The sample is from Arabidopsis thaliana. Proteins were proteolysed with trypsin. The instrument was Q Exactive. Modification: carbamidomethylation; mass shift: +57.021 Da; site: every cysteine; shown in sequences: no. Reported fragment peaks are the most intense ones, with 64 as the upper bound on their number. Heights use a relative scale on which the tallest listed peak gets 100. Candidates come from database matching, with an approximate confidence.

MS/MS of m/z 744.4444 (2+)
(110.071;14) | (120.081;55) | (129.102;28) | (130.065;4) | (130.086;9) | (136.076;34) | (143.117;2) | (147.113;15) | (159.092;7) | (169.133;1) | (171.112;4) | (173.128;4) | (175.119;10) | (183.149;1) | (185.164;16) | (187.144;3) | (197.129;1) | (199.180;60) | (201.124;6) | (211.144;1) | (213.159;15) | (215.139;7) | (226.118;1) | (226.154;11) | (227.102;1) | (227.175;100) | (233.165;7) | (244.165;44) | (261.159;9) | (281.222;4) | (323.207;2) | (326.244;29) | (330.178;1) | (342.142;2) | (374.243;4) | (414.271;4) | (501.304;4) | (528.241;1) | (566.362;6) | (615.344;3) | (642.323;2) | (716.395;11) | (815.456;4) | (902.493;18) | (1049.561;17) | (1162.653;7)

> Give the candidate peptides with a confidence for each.
#1 LLVLFSVTNSGLPK (99%)

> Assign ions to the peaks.
y1 at 147.113, y2 at 244.165, y4 at 414.271, y5 at 501.304, y6 at 615.344, y7 at 716.395, y8 at 815.456, y9 at 902.493, y10 at 1049.561, y11 at 1162.653, b2 at 227.175, b3 at 326.244, y1-H2O at 129.102, y1-NH3 at 130.086, y2-H2O at 226.154, a2 at 199.180, int(GL-CO) at 143.117, int(GL) at 171.112, int(VT-CO) at 173.128, int(LP-CO) at 183.149, int(LV-CO) at 185.164, int(VT) at 201.124, int(LP) at 211.144, int(LV) at 213.159, int(LF-CO) at 233.165, int(LF) at 261.159, F immonium at 120.081

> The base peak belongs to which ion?
That peak, m/z 227.175, is b2: the first 2 residues (LL), charge 1+.

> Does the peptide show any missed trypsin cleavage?
Missed cleavages: none.